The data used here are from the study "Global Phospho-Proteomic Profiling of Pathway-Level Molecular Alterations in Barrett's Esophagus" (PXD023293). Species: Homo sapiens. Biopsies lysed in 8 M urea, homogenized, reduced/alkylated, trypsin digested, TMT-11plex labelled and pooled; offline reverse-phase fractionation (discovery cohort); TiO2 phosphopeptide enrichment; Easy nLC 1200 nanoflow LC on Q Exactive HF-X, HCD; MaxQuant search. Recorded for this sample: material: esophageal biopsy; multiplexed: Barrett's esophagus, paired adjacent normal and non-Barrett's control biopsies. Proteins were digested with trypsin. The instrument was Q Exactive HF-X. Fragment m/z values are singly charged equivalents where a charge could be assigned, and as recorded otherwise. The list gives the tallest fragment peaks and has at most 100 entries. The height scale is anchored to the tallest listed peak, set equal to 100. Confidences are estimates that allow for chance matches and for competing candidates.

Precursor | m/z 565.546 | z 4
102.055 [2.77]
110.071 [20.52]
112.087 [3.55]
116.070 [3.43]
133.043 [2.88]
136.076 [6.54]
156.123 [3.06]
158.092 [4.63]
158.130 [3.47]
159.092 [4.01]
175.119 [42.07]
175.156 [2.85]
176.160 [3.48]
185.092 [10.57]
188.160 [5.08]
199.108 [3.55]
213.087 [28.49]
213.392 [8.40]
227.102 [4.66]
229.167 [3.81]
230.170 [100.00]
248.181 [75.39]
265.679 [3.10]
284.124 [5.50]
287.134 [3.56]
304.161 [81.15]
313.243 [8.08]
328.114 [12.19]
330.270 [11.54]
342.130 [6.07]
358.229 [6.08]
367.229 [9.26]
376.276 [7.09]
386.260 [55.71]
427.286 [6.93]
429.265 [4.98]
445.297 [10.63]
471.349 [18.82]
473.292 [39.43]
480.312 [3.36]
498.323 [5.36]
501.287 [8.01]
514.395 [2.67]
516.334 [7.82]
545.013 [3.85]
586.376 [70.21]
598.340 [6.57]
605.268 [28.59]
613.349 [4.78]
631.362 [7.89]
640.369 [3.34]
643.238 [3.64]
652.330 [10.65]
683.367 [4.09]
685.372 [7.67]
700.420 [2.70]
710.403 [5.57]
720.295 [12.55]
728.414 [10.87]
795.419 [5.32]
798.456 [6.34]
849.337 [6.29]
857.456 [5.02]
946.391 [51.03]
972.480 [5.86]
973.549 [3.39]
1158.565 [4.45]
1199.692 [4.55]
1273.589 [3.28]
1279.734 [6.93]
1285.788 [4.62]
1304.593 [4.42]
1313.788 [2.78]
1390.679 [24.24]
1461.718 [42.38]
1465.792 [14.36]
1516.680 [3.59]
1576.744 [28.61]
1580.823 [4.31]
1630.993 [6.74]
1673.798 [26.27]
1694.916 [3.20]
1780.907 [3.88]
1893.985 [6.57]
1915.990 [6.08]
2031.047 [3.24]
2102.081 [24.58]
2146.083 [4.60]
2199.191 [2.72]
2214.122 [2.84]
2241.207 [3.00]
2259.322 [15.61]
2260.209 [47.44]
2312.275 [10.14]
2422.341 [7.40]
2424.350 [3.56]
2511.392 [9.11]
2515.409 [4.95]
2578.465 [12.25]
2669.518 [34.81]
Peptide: IK[TMT6plex]DPDASK[TMT6plex]PEDWDER
Est. probability: 0.99
Formula: C93[13C]8H157N23[15N]2O33; Explained intensity: 49%; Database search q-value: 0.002; Stretches of unproven order: W12-D13
Peak labels:
102.06 immonium E
112.09 immonium R-NH3
158.09 y1-NH3
159.09 immonium W
175.12 y1
230.17 whole tag
284.12 int PDA
287.13 y2-NH3
304.16 y2
328.11 int DPD
342.13 int PED
471.35 b2
498.32 int ASK[TMT6plex]-H2O
516.33 int ASK[TMT6plex]
586.38 b3
605.27 y4
631.36 int DASK[TMT6plex]
643.24 int PEDWD
652.33 y8++
685.37 int K[TMT6plex]DPD
720.30 y5
728.41 int PDASK[TMT6plex]
798.46 b5
849.34 y6
946.39 y7
1285.79 a8
1313.79 b8
1390.68 y9
1461.72 y10
1576.74 y11
1673.80 y12
2146.08 y14